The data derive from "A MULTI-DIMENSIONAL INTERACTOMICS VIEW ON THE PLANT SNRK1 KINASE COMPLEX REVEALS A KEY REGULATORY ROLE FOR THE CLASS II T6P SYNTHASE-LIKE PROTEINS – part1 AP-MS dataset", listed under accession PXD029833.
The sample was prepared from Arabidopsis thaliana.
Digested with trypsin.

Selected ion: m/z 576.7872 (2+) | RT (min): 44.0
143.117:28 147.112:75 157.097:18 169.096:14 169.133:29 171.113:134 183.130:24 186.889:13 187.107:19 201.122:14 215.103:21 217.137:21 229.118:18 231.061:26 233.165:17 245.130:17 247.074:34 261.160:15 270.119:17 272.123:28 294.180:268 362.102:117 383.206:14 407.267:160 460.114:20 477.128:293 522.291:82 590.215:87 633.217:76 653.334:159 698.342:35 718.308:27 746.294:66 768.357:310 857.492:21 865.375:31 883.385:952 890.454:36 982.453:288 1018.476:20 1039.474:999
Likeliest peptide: LGVDDMDIFK
Match confidence: strong
Modified residues: none
Formula: C51H81N11O17S
Monoisotopic mass: 1151.5533 Da
Precursor error: +5.7 ppm
Share of listed intensity explained: 90%
Cleavages seen: 9 of 9
Fragment assignments: [(147.112, "y1"), (294.180, "y2"), (407.267, "y3"), (522.291, "y4"), (653.334, "y5"), (768.357, "y6"), (883.385, "y7"), (982.453, "y8"), (1039.474, "y9"), (171.113, "b2"), (746.294, "b7"), (865.375, "y7-H2O"), (143.117, "a2"), (718.308, "a7"), (157.097, "int GV"), (187.107, "int VD-CO"), (201.122, "int DI-CO"), (215.103, "int VD"), (229.118, "int DI"), (231.061, "int DD"), (233.165, "int IF-CO"), (247.074, "int DM"), (261.160, "int IF"), (272.123, "int GVD"), (362.102, "int DDM"), (477.128, "int DDMD")]